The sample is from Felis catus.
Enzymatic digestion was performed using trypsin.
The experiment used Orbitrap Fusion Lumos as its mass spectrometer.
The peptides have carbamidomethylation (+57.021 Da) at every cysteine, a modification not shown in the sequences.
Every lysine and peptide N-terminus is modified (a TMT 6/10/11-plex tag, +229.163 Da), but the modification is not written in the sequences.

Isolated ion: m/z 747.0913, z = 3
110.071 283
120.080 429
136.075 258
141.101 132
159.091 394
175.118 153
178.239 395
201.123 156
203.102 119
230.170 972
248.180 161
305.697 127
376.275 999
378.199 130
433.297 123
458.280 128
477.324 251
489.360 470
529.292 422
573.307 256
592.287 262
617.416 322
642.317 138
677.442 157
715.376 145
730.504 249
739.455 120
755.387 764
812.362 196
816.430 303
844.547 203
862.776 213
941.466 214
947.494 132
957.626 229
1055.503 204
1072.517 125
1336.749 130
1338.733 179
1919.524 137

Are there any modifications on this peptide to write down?
No reportable modification.

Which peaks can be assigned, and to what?
376.28: y1 | 489.36: y2 | 617.42: y3 | 730.50: y4 | 844.55: y5 | 957.63: y6 | 529.29: b3 | 755.39: b5 | 941.47: b6 | 1055.50: b7 | 159.09: immonium W | 230.17: whole tag

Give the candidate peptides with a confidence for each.
NANPEWNQVINLQIK - 99%

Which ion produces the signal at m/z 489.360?
The peak at m/z 489.360 is the ion y2, which here means the last 2 residues (IK), charge 1+.

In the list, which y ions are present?
y1, y2, y3, y4, y5 and y6.

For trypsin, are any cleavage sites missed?
None present.

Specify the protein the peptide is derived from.
C2 domain-containing protein (MYOF, A0ABI7XJ63), residues 416 to 430.